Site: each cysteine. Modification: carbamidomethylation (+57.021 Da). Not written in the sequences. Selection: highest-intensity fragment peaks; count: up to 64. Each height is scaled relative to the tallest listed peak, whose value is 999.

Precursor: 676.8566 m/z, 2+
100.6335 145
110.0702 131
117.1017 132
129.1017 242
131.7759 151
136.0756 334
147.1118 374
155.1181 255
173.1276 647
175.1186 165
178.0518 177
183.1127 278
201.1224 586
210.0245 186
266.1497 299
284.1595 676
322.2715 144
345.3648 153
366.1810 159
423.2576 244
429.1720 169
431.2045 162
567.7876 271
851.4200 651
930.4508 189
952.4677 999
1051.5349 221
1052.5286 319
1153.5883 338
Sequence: LSTVTGDQQYIK, 99%
PTMs: none; Elemental formula: C59H97N15O21; Theoretical neutral mass: 1351.6983 Da; Neutral mass: 1351.699 Da; Order taken from the database: L1-S2, G6-Q9, Y10-I11
Fragment ions: 129.1017: y1-H2O; 136.0756: imm. Y; 147.1118: y1; 173.1276: a2; 183.1127: b2-H2O; 201.1224: b2; 284.1595: b3-H2O; 423.2576: y3; 429.1720: GDQQ internal; 567.7876: y10-H2O 2+; 851.4200: y7; 930.4508: b9; 952.4677: y8; 1051.5349: y9

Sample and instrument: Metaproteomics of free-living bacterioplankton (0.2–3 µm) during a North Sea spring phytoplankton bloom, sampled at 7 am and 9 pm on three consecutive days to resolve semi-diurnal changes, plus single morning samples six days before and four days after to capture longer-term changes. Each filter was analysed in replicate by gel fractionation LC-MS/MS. The sample: organism: bacterioplankton community (unclassified bacteria); material: seawater, 0.2-3 µm filter fraction (free-living bacteria); setting: coastal North Sea, 1 m depth, spring phytoplankton bloom; time: sampling day 7; time of day: 9 pm (late); fraction: gel slice 20. Enzyme: trypsin. Acquired on Q Exactive with HCD.